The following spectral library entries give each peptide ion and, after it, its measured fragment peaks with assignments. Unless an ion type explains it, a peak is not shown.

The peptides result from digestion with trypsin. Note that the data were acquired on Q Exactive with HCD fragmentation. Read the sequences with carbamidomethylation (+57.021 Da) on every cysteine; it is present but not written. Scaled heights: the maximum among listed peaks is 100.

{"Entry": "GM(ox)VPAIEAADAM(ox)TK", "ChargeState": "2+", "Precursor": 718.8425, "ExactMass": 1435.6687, "ms2": [
  {"mz": 129.1025, "intensity": 3, "label": "y1-H2O+"},
  {"mz": 141.1025, "intensity": 6, "label": "int PA-CO"},
  {"mz": 147.1127, "intensity": 2, "label": "y1+"},
  {"mz": 169.0974, "intensity": 14, "label": "int PA"},
  {"mz": 205.0643, "intensity": 100, "label": "b2+"},
  {"mz": 240.1342, "intensity": 3, "label": "b3-CH4SO+"},
  {"mz": 248.1613, "intensity": 2, "label": "y2+"},
  {"mz": 276.1379, "intensity": 8, "label": "a3+"},
  {"mz": 282.1816, "intensity": 7, "label": "int PAI"},
  {"mz": 304.1328, "intensity": 22, "label": "b3+"},
  {"mz": 395.1964, "intensity": 2, "label": "y3+"},
  {"mz": 411.2234, "intensity": 5, "label": "int PAIE"},
  {"mz": 466.2338, "intensity": 8, "label": "y4+"},
  {"mz": 472.2246, "intensity": 3, "label": "b5+"},
  {"mz": 482.2629, "intensity": 2, "label": "int PAIEA"},
  {"mz": 517.2657, "intensity": 2, "label": "y5-CH4SO+"},
  {"mz": 535.2801, "intensity": 6, "label": "y11-CH4SO++"},
  {"mz": 557.3085, "intensity": 3, "label": "a6+"},
  {"mz": 558.2748, "intensity": 2, "label": "y11-H2O++"},
  {"mz": 567.2794, "intensity": 60, "label": "y11++"},
  {"mz": 581.2565, "intensity": 4, "label": "y5+"},
  {"mz": 585.3072, "intensity": 6, "label": "b6+"},
  {"mz": 616.8140, "intensity": 10, "label": "y12++"},
  {"mz": 652.2964, "intensity": 8, "label": "y6+"},
  {"mz": 659.3364, "intensity": 2, "label": "y7-CH4SO+"},
  {"mz": 723.3339, "intensity": 15, "label": "y7+"},
  {"mz": 788.3770, "intensity": 6, "label": "y8-CH4SO+"},
  {"mz": 834.3652, "intensity": 2, "label": "y8-H2O+"},
  {"mz": 852.3763, "intensity": 23, "label": "y8+"},
  {"mz": 901.4578, "intensity": 3, "label": "y9-CH4SO+"},
  {"mz": 965.4592, "intensity": 14, "label": "y9+"},
  {"mz": 1036.4952, "intensity": 9, "label": "y10+"},
  {"mz": 1069.5522, "intensity": 20, "label": "y11-CH4SO+"},
  {"mz": 1133.5514, "intensity": 68, "label": "y11+"},
  {"mz": 1232.6171, "intensity": 4, "label": "y12+"}
]}
ID confidence: 99%

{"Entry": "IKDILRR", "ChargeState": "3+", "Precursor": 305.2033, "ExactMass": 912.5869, "ms2": [
  {"mz": 84.0815, "intensity": 14, "label": "K-NH3 immonium"},
  {"mz": 86.0971, "intensity": 100, "label": "L/I immonium"},
  {"mz": 88.0400, "intensity": 2, "label": "D immonium"},
  {"mz": 112.0872, "intensity": 4, "label": "R-NH3 immonium"},
  {"mz": 158.0923, "intensity": 2, "label": "y1-NH3+"},
  {"mz": 175.1190, "intensity": 27, "label": "y1+"},
  {"mz": 227.1383, "intensity": 2, "label": "b4-NH3++"},
  {"mz": 279.1978, "intensity": 27, "label": "y4++"},
  {"mz": 328.2000, "intensity": 2, "label": "y5-NH3++"},
  {"mz": 336.7111, "intensity": 34, "label": "y5++"},
  {"mz": 392.2453, "intensity": 10, "label": "y6-NH3++"},
  {"mz": 400.7587, "intensity": 86, "label": "y6++"},
  {"mz": 427.2758, "intensity": 3, "label": "y3-NH3+"},
  {"mz": 655.3920, "intensity": 2, "label": "y5-NH3+"}
]}
ID confidence: 95%

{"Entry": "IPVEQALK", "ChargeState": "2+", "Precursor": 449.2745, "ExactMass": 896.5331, "ms2": [
  {"mz": 70.0660, "intensity": 26, "label": "P immonium"},
  {"mz": 72.0817, "intensity": 4, "label": "V immonium"},
  {"mz": 84.0815, "intensity": 3, "label": "K-NH3 immonium"},
  {"mz": 86.0972, "intensity": 56, "label": "L/I immonium"},
  {"mz": 129.1024, "intensity": 5, "label": "y1-H2O+"},
  {"mz": 130.0865, "intensity": 4, "label": "y1-NH3+"},
  {"mz": 147.1129, "intensity": 8, "label": "y1+"},
  {"mz": 169.1338, "intensity": 11, "label": "int PV-CO"},
  {"mz": 183.1493, "intensity": 5, "label": "a2+"},
  {"mz": 197.1285, "intensity": 7, "label": "int PV"},
  {"mz": 211.1444, "intensity": 4, "label": "b2+"},
  {"mz": 260.1967, "intensity": 2, "label": "y2+"},
  {"mz": 326.1712, "intensity": 2, "label": "int PVE"},
  {"mz": 329.1445, "intensity": 2, "label": "int EQA"},
  {"mz": 392.7320, "intensity": 100, "label": "y7++"},
  {"mz": 428.2153, "intensity": 1, "label": "int VEQA"},
  {"mz": 454.2288, "intensity": 2, "label": "int PVEQ"},
  {"mz": 459.2976, "intensity": 3, "label": "y4+"},
  {"mz": 525.2657, "intensity": 5, "label": "int PVEQA"},
  {"mz": 588.3360, "intensity": 16, "label": "y5+"},
  {"mz": 638.3510, "intensity": 4, "label": "b6+"},
  {"mz": 687.4039, "intensity": 16, "label": "y6+"},
  {"mz": 784.4573, "intensity": 19, "label": "y7+"}
]}
ID confidence: 99%